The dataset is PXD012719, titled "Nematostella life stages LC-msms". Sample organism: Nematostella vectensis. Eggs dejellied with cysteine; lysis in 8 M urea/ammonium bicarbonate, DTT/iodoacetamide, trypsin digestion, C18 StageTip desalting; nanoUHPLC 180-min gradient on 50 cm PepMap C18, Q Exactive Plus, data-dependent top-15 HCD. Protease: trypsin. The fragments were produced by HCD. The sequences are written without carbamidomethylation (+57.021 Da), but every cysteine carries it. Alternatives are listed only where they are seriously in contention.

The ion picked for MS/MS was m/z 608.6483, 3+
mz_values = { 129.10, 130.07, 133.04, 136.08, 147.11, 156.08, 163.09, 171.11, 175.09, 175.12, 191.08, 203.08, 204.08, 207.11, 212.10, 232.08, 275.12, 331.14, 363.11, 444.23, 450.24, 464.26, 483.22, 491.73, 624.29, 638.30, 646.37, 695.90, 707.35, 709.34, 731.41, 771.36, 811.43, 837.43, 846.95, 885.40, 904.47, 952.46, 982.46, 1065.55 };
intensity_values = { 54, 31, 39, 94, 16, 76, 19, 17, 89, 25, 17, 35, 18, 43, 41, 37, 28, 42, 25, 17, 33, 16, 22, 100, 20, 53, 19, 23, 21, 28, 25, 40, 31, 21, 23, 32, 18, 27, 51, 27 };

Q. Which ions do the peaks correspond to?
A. 133.04 is C(cam) immonium, 156.08 is y1, 175.09 is a2, 203.08 is b2, 275.12 is y2-H2O, 331.14 is internal CAV, 363.11 is b3, 444.23 is internal CAVL, 638.30 is y5, 695.90 is y12++, 709.34 is y6, 731.41 is y13++, 811.43 is y14++, 837.43 is y7, 846.95 is y15++, 952.46 is y8, 1065.55 is y9

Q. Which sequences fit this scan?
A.
#1 MACAVLLLDKAPTFHH	secure

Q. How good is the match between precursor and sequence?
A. Calculated m/z 608.6480 implies an error of +0.5 ppm.

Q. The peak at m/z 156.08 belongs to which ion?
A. The identity of the m/z 156.08 peak is y1: the last residue (H), charge 1+.

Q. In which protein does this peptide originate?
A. Vitellogenin (NEMVEDRAFT_v1g205229, A7S177), residues 632 to 647.